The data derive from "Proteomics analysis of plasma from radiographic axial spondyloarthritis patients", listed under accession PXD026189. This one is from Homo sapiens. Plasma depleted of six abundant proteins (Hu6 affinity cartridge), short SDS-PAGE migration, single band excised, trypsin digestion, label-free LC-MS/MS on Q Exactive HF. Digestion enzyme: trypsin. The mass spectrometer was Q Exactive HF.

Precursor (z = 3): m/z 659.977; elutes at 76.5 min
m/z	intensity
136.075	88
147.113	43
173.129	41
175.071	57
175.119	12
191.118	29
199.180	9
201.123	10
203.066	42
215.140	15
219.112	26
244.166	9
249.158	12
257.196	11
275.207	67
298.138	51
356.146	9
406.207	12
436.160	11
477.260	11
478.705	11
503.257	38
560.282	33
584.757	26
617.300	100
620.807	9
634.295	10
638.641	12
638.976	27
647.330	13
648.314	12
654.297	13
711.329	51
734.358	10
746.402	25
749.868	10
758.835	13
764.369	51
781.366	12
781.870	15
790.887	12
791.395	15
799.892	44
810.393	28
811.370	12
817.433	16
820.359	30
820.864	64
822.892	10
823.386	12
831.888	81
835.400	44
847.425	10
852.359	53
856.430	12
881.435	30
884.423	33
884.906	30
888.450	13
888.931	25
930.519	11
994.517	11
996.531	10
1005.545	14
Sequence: DSITTWEILAVSM[+15.9949]SDKK and a potassium ion in place of a proton (+37.956 Da), position not fixed by the fragments [90%]
From protein: Complement C3 (C3, P01024)
What each peak is: 147.113 is y1+ +K; 275.207 is y2+ +K; 477.260 is y4+ +SD; 711.329 is y6+ +SM[+15.9949]; 810.393 is y7+ +V; 881.435 is y8+ +A; 994.517 is y9+ +L; 781.366 is y13++; 831.888 is y14++ +T; 203.066 is b2+ +DS; 257.196 is y2-H2O+; 647.330 is y6-CH4SO+; 746.402 is y7-CH4SO+; 817.433 is y8-CH4SO+; 930.519 is y9-CH4SO+; 799.892 is y14-CH4SO++; 822.892 is y14-H2O++; 298.138 is b3-H2O+; 175.071 is a2+; 638.641 is precursor-CH4SO+++; 654.297 is precursor-NH3+++; 781.870 is y13++ isotope